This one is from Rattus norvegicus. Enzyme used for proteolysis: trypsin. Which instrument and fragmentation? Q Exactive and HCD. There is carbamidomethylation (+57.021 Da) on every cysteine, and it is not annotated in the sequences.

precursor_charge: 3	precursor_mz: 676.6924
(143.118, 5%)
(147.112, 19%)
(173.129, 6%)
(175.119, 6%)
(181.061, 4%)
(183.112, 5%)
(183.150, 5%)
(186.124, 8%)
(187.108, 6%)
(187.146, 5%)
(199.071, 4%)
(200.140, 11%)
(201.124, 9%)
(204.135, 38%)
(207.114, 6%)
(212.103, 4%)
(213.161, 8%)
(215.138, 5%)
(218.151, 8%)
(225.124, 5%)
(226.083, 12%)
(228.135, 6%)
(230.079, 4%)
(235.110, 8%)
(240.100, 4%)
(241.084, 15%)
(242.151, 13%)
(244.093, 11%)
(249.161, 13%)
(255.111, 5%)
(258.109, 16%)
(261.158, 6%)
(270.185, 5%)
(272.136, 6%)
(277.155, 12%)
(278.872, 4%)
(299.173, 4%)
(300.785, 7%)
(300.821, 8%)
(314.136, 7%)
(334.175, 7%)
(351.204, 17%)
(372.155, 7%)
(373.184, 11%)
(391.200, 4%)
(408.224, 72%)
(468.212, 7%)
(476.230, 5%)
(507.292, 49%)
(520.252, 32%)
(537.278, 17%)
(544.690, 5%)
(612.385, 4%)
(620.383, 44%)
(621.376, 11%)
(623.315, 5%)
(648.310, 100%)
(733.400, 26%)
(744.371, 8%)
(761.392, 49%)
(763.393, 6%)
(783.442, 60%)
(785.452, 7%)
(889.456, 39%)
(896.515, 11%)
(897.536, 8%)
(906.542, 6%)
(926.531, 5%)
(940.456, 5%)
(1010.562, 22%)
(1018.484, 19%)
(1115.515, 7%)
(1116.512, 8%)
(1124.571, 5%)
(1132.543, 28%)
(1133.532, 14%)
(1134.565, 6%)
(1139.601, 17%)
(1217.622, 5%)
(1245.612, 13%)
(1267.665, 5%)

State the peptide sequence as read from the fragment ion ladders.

The precursor ion at m/z 676.6924 carries charge 3+, so its neutral mass is 2027.055 Da.

y ions: C-terminus first, starting mass water plus a proton (19.018):
y1 147.112: +128.094 = K
y2 204.135: +57.023 = G
y3 351.204: +147.069 = F
y4 408.224: +57.020 = G
y5 507.292: +99.068 = V
y6 620.383: +113.091 = L/I
y7 783.442: +163.059 = Y
y8 896.515: +113.073 = L/I
y9 1010.562: +114.047 = N
y10 1139.601: +129.039 = E
y11 1267.665: +128.064 = Q
Beyond the last y ion, up to the whole peptide (MH+): 760.40 = a gap of unknown composition

Start at 1.007 (a proton) and follow the b series from the N-terminus:
b2 272.136: +271.129 = a gap (could be D + R, in either order)
b3 373.184: +101.048 = T
b4 520.252: +147.068 = F
b5 648.310: +128.058 = Q
b6 761.392: +113.082 = L/I
b7 889.456: +128.064 = Q
b8 1018.484: +129.028 = E
b9 1132.543: +114.059 = N
b10 1245.612: +113.069 = L/I

From these steps alone: [gap 271.129]TFQLQENLYLVGFGK. Any L could be I.

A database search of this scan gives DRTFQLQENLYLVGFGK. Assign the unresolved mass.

DR accounts for the 271.129 gap (calc. 271.128).
Peptide mass: 2027.048 Da (calculated).

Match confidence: almost certain, 99%
Fragment matches:
* 147.112 = y1
* 186.124 = y2-H2O
* 187.108 = y2-NH3
* 200.140 = int NL-CO
* 204.135 = y2
* 213.161 = int LV
* 226.083 = int EN-H2O
* 228.135 = int NL
* 240.100 = int QE-H2O
* 242.151 = int QL
* 244.093 = int EN
* 249.161 = int LY-CO
* 255.111 = b2-NH3
* 258.109 = int QE
* 272.136 = b2
* 277.155 = int LY
* 334.175 = y3-NH3
* 351.204 = y3
* 373.184 = b3
* 391.200 = y4-NH3
* 408.224 = y4
* 507.292 = y5
* 520.252 = b4
* 620.383 = y6
* 623.315 = b10^2
* 648.310 = b5
* 733.400 = a6
* 744.371 = b6-NH3
* 761.392 = b6
* 783.442 = y7
* 889.456 = b7
* 896.515 = y8
* 1010.562 = y9
* 1018.484 = b8
* 1115.515 = b9-NH3
* 1116.512 = b9-NH3 iso1
* 1132.543 = b9
* 1139.601 = y10
* 1217.622 = a10
* 1245.612 = b10
* 1267.665 = y11